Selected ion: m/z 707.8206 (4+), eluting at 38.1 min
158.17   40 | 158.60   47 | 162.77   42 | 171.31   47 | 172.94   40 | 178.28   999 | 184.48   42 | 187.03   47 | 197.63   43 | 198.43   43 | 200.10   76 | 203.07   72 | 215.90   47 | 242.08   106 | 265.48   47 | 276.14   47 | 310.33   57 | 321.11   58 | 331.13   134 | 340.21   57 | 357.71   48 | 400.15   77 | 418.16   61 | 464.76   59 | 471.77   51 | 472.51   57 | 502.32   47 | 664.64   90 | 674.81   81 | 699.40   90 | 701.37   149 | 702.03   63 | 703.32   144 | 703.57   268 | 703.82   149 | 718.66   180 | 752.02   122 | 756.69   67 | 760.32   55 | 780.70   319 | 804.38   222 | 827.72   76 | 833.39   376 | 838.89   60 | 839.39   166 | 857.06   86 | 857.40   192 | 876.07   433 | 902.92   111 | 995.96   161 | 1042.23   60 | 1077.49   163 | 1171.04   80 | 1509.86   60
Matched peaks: y24 3+ (876.07), y22 3+ (833.39), y20 3+ (780.70), prec-NH3 4+ (703.57), y21 3+ (804.38), y23 3+ isotope (857.40), y18 3+ (718.66), y18 2+ (1077.49), y17 2+ (995.96), prec-NH3 4+ isotope (703.82), prec-H2O 4+ (703.32), b4 (331.13), y16 2+ (902.92), b3-H2O (242.08), y23 3+ (857.06), b5-H2O (400.15), internal-QA (200.10), b2 (203.07), b5 (418.16), y15 2+ (838.89)
Putative peptide: DSGASASVYWQDGGHQLTQHEAEQAR
How sure: very likely
Mods: none; Precursor mass error: -0.5 ppm; Share of listed intensity explained: 52%; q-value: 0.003; Observed mass: 2827.253 Da; Order not shown by the fragments: D1-S2, S7-V8, D12-R26

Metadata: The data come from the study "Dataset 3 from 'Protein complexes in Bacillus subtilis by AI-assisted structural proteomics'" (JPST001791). The sample was taken from Bacillus subtilis subsp. subtilis str. 168. In-cell crosslinking mass spectrometry with the cleavable crosslinker DSSO was used to map protein-protein interactions in Bacillus subtilis. For this dataset the soluble proteome of crosslinked cells was separated by protein size exclusion chromatography into pools, each digested, with crosslinked peptides enriched and fractionated by cation exchange and peptide size exclusion chromatography before LC-MS; results were used to validate AlphaFold-Multimer models. Enzyme: trypsin. These spectra were measured on Orbitrap Fusion Lumos.